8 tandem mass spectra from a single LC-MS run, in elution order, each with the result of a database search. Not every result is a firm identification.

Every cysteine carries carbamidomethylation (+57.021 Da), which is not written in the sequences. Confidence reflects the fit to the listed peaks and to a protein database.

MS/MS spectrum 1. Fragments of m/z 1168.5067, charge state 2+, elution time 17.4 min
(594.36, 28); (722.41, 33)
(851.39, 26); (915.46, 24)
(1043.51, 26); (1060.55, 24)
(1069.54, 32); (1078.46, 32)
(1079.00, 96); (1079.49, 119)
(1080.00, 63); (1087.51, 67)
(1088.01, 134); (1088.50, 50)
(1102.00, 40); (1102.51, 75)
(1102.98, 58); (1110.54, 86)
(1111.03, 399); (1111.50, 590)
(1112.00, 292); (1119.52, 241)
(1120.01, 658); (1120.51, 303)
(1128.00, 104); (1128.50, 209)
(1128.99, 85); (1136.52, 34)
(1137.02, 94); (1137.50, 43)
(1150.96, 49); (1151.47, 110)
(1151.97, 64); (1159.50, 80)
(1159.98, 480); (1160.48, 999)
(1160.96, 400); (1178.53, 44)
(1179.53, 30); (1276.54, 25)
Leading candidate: QAVEM[Oxidation]KNDKS[Phospho]EEEQSSSSVK
Confidence in the match: 80%
Other candidates: anything else (confidence 20%)
Peaks accounted for: 594.36 -> y6 | 722.41 -> y7 | 851.39 -> y8 | 915.46 -> b8-NH3 | 1043.51 -> b9-NH3 | 1060.55 -> b9 | 1120.01 -> p-H3PO4++ | 1159.98 -> p-H2O++ | 1160.48 -> p-NH3++ | 1178.53 -> y11-H3PO4 | 1179.53 -> y11-H3PO4 M+1 | 1276.54 -> y11

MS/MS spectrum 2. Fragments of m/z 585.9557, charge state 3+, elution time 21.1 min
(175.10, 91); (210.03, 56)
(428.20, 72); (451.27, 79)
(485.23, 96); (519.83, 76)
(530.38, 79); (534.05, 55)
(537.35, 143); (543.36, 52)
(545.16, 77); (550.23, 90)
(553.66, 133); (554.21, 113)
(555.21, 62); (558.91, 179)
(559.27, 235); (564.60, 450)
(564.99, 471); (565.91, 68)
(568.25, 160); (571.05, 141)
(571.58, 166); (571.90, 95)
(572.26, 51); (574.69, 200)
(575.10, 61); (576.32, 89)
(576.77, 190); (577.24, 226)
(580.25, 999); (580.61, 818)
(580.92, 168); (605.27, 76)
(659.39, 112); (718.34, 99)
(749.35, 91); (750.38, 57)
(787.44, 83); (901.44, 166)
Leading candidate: [Carbamyl]-RM[Oxidation]EELHNQEVQKR
Confidence in the match: 75%
Other candidates: anything else (confidence 25%)
Peaks accounted for: 175.10 -> y1 | 428.20 -> b6++ | 451.27 -> y7++ | 485.23 -> b7++ | 530.38 -> y4 | 576.77 -> y9++ | 577.24 -> a4 | 580.25 -> p-H2O+++ | 605.27 -> b4 | 659.39 -> y5 | 718.34 -> b5 | 787.44 -> y6 | 901.44 -> y7

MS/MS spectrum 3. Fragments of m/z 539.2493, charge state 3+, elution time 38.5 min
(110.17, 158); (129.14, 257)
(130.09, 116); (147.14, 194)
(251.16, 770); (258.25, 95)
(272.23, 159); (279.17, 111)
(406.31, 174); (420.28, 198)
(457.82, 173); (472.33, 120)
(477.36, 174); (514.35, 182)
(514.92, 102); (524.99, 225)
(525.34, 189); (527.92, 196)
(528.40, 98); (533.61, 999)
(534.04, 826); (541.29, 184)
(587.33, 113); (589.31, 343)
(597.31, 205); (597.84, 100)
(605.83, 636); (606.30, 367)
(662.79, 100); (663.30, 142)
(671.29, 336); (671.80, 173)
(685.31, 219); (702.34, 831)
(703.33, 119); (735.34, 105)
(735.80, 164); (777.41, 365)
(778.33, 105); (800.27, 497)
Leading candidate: [Carbamyl]-RMEELHNQEMQK
Confidence in the match: 30%
Other candidates: anything else (confidence 70%)
Peaks accounted for: 110.17 -> H immonium | 129.14 -> y1-H2O | 147.14 -> y1 | 406.31 -> y3 | 420.28 -> b6++ | 457.82 -> y7++ | 477.36 -> b7++ | 514.35 -> y8++ | 533.61 -> p-H2O+++ | 541.29 -> b8++ | 589.31 -> b4 | 605.83 -> b9++ | 663.30 -> y5 | 671.29 -> b10++ | 685.31 -> b5-NH3 | 702.34 -> b5 | 703.33 -> b5 M+1 | 735.34 -> b11++ | 777.41 -> y6 | 778.33 -> y6 M+1

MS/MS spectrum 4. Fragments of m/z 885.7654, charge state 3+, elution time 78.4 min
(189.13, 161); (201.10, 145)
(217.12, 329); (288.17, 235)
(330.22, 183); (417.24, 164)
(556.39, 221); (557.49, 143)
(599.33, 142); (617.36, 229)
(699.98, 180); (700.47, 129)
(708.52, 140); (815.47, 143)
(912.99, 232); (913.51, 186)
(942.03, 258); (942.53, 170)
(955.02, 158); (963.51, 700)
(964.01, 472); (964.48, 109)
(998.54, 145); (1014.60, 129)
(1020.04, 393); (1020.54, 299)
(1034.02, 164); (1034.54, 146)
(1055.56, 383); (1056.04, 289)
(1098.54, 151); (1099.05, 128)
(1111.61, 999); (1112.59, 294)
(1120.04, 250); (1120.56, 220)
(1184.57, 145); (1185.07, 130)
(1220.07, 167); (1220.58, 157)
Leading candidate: SEAEEAITSFNGHK[Carbamyl]PPGSSEPITVK
Confidence in the match: 70%
Other candidates: anything else (confidence 30%)
Peaks accounted for: 189.13 -> a2 | 217.12 -> b2 | 288.17 -> b3 | 330.22 -> y3-NH3 | 417.24 -> b4 | 556.39 -> y11++ | 599.33 -> b6-H2O or b17+++ | 617.36 -> b6 | 700.47 -> b20+++ | 912.99 -> y17++ | 942.03 -> b18++ | 963.51 -> y18++ | 1014.60 -> y10 | 1020.04 -> y19++ | 1055.56 -> y20++ | 1098.54 -> b21++ | 1111.61 -> y11 | 1112.59 -> y11 M+1 | 1120.04 -> y21++ | 1184.57 -> y22++ | 1220.07 -> y23++

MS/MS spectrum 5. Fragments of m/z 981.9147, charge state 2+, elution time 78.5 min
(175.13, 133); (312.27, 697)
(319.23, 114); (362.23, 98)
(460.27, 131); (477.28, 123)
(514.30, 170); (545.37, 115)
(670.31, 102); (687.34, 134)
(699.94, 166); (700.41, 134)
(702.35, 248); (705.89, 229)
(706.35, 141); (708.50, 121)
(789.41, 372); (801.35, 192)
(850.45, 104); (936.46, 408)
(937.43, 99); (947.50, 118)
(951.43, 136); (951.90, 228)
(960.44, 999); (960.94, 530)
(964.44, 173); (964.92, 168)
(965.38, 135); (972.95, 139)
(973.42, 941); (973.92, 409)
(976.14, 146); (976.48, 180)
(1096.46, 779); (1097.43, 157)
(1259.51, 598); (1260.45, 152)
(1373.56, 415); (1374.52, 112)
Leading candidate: FGR[Deamidated]DLNYCFSGMSDHR
Confidence in the match: 90%
Formula: C83H119N25O27S2 | Monoisotopic mass: 1961.8149 Da | Error: -0.0 ppm
Peaks accounted for: 175.13 -> y1 | 312.27 -> y2 | 362.23 -> b3 | 460.27 -> b4-NH3 | 477.28 -> b4 | 514.30 -> y4 | 687.34 -> b6-NH3 | 702.35 -> y6 | 789.41 -> y7 | 801.35 -> y13++ | 850.45 -> b7-NH3 | 936.46 -> y8 | 937.43 -> y8 M+1 | 972.95 -> p-H2O++ | 1096.46 -> y9 | 1097.43 -> y9 M+1 | 1259.51 -> y10 | 1260.45 -> y10 M+1 | 1373.56 -> y11 | 1374.52 -> y11 M+1

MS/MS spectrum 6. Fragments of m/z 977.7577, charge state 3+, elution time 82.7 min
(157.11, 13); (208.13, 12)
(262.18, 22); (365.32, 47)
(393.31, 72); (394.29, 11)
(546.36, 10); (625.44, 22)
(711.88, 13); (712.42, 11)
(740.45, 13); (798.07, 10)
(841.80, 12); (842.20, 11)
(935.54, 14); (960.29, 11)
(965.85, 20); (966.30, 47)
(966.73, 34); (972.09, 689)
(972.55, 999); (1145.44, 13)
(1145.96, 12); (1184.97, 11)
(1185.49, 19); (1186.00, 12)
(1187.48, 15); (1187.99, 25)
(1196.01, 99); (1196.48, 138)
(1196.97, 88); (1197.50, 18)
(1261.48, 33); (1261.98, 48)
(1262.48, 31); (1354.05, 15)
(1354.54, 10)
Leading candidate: QPAIMPGQSYGLEDGSCSYKDFSESR plus a sodium ion in place of a proton (+21.982 Da), site not determined
Confidence in the match: 40%
Other candidates: anything else (confidence 60%)
Peaks accounted for: 262.18 -> y2 | 393.31 -> b4-NH3 | 394.29 -> b4-NH3 M+1 | 625.44 -> y5 | 972.09 -> p-H2O+++ | 1196.48 -> y21++

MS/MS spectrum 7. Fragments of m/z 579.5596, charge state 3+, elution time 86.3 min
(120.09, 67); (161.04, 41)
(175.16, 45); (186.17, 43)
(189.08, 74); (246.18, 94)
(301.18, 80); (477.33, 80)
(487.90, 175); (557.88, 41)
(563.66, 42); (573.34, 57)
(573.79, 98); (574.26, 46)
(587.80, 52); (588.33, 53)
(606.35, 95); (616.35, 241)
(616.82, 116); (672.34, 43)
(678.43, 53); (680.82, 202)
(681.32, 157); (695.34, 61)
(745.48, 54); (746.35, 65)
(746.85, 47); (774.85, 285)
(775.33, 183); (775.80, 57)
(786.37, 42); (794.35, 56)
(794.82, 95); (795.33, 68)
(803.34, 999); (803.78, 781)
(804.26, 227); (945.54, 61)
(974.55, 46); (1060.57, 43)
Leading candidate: unidentified

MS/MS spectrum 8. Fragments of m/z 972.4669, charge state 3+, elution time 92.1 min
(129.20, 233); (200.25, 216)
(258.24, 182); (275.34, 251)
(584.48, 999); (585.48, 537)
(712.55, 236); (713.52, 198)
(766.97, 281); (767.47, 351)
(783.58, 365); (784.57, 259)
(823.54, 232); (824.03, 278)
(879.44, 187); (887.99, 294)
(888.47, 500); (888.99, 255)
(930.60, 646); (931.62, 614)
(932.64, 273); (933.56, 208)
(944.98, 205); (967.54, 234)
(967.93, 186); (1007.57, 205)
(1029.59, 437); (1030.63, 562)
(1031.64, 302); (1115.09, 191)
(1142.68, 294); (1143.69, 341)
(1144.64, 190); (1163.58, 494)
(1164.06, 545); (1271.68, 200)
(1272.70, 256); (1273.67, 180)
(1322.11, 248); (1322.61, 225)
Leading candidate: AMEEMNGKDLEGEN[Ammonia-loss]IEIVFAKPPDQK
Confidence in the match: 15%
Other candidates: AMEEMN[Ammonia-loss]GKDLEGENIEIVFAKPPDQK (confidence 15%); anything else (confidence 70%)
The peaks do not settle the modification site.
Peaks accounted for, taking the likeliest candidate: 129.20 -> y1-H2O | 258.24 -> y2-NH3 | 275.34 -> y2 | 584.48 -> y5 | 712.55 -> y6 | 783.58 -> y7 | 930.60 -> y8 | 1029.59 -> y9 | 1142.68 -> y10 | 1271.68 -> y11

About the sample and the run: The specimen is from Homo sapiens. The peptides come from proteins digested with trypsin. Setup: Orbitrap Fusion Lumos, HCD. MS2 resolution: low (0.5 m/z tolerance).